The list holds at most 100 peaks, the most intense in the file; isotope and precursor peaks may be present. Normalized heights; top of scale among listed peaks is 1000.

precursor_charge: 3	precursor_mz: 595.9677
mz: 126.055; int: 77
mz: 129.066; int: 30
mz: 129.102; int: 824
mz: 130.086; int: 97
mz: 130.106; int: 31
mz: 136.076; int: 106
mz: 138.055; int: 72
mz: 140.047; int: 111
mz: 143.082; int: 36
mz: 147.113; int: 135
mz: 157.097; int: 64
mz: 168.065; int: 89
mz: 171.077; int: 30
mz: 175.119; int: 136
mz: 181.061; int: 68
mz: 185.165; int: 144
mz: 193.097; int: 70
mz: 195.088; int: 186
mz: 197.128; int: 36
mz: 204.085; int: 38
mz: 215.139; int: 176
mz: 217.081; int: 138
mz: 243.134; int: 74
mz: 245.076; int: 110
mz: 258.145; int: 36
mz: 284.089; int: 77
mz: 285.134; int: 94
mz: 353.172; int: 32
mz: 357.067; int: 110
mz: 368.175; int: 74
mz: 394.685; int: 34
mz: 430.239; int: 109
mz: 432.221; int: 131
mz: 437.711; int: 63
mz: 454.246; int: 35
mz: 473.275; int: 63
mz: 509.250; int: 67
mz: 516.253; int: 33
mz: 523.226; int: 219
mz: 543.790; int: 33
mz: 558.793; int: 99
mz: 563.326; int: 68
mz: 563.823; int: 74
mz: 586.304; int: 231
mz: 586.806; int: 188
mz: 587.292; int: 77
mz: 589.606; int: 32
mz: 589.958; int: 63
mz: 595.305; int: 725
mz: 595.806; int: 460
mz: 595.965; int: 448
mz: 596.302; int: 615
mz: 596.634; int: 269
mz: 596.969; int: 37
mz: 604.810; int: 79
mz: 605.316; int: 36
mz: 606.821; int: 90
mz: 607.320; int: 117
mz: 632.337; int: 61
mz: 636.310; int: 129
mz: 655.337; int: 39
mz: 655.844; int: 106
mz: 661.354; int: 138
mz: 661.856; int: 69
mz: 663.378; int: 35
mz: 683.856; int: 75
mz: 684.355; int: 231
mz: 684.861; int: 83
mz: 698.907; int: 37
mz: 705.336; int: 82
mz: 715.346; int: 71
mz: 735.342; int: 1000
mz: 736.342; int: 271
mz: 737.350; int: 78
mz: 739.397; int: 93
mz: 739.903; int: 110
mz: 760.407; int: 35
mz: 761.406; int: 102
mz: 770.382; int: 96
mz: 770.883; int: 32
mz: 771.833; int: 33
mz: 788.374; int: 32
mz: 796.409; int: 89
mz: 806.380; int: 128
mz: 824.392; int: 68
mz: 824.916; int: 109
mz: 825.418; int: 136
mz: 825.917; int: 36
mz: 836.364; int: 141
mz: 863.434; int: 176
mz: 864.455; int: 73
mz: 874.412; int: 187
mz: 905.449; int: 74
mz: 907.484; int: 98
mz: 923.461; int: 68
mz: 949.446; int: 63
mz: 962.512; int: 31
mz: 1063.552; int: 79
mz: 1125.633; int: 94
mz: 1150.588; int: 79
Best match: HGAGAEISTVKPENYGR
Probability correct: 99%
Mods: none
Protein: 1-phosphatidylinositol-5-phosphate 4-kinase (NEMVEDRAFT_v1g237340, A7SKP4)
Residues: 390-406
Organism: Nematostella vectensis
Observed mass: 1784.881 Da
Residues whose order the peaks leave open: A3-E6, P12-E13, N14-G16
Peak assignments: 136.076 is imm. Y, 175.119 is y1, 195.088 is b2, 353.172 is b8-H2O++, 368.175 is y6++, 432.221 is y7++, 509.250 is y4, 523.226 is b6, 589.958 is parent-H2O+++, 595.965 is parent+++, 596.302 is parent+++ M+1, 596.634 is parent+++ M+2, 596.969 is parent+++ M+3, 632.337 is y11++, 636.310 is b7, 705.336 is b8-H2O, 735.342 is y6, 736.342 is y6 M+1, 737.350 is y6 M+2, 796.409 is y15++, 824.392 is b9, 824.916 is y16++, 825.418 is y16++ M+1, 825.917 is y16++ M+2, 863.434 is y7, 905.449 is b10-H2O, 923.461 is b10, 962.512 is y8, 1063.552 is y9, 1150.588 is y10

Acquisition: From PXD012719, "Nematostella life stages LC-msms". The sample under study is from Nematostella vectensis. Enzymatic digestion was performed using trypsin. The mass spectrometer used was Q Exactive, with HCD as the fragmentation method.